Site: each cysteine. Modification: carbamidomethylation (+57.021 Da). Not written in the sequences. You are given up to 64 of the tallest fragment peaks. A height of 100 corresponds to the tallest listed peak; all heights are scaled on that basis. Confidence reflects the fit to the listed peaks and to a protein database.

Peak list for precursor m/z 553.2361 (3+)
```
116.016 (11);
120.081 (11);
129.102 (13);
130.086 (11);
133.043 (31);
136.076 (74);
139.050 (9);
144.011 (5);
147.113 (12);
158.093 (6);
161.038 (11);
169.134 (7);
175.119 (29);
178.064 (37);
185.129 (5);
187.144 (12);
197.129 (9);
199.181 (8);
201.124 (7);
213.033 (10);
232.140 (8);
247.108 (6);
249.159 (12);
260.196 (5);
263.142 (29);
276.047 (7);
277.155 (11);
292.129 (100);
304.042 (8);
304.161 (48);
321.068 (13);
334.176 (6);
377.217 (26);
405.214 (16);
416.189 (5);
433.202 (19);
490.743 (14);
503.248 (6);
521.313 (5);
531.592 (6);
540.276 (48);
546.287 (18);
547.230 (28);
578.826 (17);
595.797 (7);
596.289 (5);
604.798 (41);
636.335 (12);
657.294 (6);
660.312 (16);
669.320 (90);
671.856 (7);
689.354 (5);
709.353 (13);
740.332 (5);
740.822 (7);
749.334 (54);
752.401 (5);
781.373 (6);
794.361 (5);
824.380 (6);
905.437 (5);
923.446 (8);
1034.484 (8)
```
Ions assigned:
- 175.119: y1
- 304.161: y2
- 433.202: y3
- 546.287: y4
- 709.353: y5
- 824.380: y6
- 490.743: y7²⁺
- 540.276: y8²⁺
- 604.798: y9²⁺
- 669.320: y10²⁺
- 749.334: y11²⁺
- 321.068: b2
- 158.093: y1-NH3
- 595.797: y9-H2O²⁺
- 596.289: y9-NH3²⁺
- 660.312: y10-H2O²⁺
- 740.332: y11-H2O²⁺
- 740.822: y11-NH3²⁺
- 133.043: a1
- 547.230: precursor-H2O³⁺
- 249.159: internal-YI-CO
- 277.155: internal-YI
- 136.076: Y immonium
Suggested sequence: CCEEVRDYIEER, probability 0.99
Formula: C66H104N20O26S2
Precursor mass error: -0.4 ppm
Explained intensity: 55%
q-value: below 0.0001
Taxon: Mus musculus

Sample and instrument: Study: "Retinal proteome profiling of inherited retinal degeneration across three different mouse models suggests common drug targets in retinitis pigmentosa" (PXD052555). The material is from Mus musculus. Protein cleavage by trypsin. The mass spectrometer used was Q Exactive, with HCD as the fragmentation method.